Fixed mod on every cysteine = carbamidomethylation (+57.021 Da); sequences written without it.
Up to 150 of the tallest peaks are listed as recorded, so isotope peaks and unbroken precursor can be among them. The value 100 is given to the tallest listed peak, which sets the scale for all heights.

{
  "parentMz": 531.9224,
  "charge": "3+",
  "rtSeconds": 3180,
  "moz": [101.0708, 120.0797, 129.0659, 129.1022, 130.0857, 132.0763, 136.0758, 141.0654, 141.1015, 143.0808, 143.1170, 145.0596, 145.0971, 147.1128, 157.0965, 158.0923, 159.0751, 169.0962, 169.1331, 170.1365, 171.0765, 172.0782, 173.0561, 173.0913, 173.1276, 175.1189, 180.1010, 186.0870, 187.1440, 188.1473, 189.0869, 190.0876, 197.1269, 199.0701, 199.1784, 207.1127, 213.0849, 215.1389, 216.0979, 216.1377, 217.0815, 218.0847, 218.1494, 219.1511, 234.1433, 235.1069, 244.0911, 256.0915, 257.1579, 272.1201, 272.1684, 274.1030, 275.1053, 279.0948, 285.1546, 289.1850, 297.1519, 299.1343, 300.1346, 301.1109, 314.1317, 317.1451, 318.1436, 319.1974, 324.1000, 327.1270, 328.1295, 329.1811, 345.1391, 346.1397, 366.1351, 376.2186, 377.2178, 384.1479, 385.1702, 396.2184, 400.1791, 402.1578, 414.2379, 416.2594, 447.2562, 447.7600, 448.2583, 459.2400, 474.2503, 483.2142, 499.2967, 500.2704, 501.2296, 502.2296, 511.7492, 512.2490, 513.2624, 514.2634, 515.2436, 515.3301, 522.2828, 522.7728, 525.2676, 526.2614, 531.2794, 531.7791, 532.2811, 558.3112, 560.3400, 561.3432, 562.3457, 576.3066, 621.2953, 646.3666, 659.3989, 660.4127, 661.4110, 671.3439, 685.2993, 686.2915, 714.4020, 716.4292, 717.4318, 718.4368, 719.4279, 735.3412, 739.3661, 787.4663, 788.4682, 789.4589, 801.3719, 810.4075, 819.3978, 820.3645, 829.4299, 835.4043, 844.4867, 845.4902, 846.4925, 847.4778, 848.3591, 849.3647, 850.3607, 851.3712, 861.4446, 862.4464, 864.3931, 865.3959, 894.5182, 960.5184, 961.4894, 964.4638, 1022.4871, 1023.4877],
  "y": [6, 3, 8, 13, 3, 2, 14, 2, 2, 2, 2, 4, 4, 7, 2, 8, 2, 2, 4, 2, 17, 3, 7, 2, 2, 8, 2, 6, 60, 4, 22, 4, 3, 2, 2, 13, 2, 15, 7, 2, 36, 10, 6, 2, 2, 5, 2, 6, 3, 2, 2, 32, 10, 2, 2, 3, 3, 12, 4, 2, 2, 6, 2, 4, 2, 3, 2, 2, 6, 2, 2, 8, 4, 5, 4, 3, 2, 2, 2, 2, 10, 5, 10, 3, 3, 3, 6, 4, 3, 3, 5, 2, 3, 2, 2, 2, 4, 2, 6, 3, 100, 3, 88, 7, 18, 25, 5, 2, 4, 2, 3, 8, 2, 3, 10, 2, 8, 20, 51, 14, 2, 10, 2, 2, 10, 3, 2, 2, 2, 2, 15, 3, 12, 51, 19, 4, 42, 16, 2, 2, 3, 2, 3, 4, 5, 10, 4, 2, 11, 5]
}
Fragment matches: 175.1189 y1 +R, 576.3066 y5, 739.3661 y6 +Y, 810.4075 y7 +A, 1022.4871 y9 +PD, 511.7492 y9++, 186.0870 b2 +NA, 301.1109 b3 +D, 158.0923 a2, 136.0758 imm. Y, 512.2490 y9++ isotope, 1023.4877 y9 isotope
ID: NADASIPDAYDASKR
Probability correct: 0.85
Calculated monoisotopic mass: 1592.7431 Da; Precursor error: +1.4 ppm; Share of listed intensity explained: 6%; Cleavages seen: 7 of 14; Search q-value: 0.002

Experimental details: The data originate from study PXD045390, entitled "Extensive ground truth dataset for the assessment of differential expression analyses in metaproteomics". Proteins were cut into peptides with trypsin. The spectra come from Orbitrap Exploris 480, and fragmentation was by HCD.